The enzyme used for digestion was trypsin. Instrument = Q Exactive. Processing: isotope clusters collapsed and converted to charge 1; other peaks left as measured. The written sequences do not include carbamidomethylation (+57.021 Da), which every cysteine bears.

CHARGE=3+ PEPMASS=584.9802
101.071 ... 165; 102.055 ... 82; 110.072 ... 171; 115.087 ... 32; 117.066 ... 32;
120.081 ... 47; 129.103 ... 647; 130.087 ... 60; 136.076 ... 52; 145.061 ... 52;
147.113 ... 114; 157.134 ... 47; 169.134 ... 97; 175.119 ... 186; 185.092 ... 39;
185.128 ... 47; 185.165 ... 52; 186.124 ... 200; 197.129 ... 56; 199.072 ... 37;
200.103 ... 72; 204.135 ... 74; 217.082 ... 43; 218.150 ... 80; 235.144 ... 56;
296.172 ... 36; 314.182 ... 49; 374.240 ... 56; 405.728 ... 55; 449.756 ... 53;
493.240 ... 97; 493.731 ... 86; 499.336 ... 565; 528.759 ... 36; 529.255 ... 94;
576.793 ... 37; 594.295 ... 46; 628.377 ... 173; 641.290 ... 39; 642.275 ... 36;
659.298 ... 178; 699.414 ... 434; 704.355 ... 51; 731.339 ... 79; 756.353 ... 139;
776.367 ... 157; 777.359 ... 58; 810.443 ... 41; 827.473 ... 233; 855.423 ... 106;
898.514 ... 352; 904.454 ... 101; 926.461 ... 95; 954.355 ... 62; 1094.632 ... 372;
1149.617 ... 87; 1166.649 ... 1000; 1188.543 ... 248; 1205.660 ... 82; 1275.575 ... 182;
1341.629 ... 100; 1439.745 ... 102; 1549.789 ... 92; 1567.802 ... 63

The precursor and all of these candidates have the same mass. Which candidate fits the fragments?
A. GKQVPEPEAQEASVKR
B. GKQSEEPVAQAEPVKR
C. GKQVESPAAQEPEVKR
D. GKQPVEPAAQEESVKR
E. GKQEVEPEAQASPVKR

(B)
Matched b and y fragment ions: 5 for A, 16 for B, 6 for C, 5 for D and 6 for E.

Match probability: 0.99
Explained peaks: 101.071 Imm-Q | 102.055 Imm-E | 169.134 int. PV-CO | 175.119 y1 | 186.124 b2 | 197.129 int. PV | 199.072 int. SE-H2O | 200.103 int. AQ | 217.082 int. SE | 296.172 b3-H2O | 314.182 b3 | 405.728 y7-NH3++ | 449.756 y8++ | 499.336 y4 | 628.377 y5 | 641.290 b6-H2O | 642.275 b6-NH3 | 659.298 b6 | 699.414 y6 | 756.353 b7 | 810.443 y7-NH3 | 827.473 y7 | 855.423 b8 | 898.514 y8 | 926.461 b9 | 1094.632 y10 | 1205.660 y11-H2O | 1439.745 y13 | 1549.789 y14-H2O | 1567.802 y14